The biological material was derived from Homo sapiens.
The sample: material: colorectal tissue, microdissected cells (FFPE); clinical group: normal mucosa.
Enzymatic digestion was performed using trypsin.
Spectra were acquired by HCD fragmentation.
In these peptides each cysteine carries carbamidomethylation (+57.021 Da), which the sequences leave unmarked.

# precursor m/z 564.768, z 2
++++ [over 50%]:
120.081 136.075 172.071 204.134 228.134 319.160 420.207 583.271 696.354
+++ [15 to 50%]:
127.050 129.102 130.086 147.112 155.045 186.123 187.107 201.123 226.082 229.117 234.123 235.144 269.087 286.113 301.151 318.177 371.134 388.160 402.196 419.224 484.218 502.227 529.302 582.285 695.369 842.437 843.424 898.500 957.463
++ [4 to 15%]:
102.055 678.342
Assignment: GNNFLYTN(+0.98)GK
Reliability: secure
Elemental formula: C50H73N13O17
Matched intensity: 63%
Source protein: WD repeat-containing protein 1 (WDR1, O75083)
Location: 29-38
Species: Homo sapiens
Measured neutral mass: 1127.521 Da
Residues the ladder does not order: G1-N2
Peak assignments:
120.081 → immonium F
129.102 → y1-H2O+
130.086 → y1-NH3+
136.075 → immonium Y
147.112 → y1+
155.045 → b2-NH3+
172.071 → b2+
186.123 → y2-H2O+
187.107 → y2-NH3+
204.134 → y2+
269.087 → b3-NH3+
286.113 → b3+
301.151 → y3-H2O+
319.160 → y3+
402.196 → y4-H2O+
420.207 → y4+
583.271 → y5+
678.342 → y6-H2O+
696.354 → y6+
843.424 → y7+
957.463 → y8+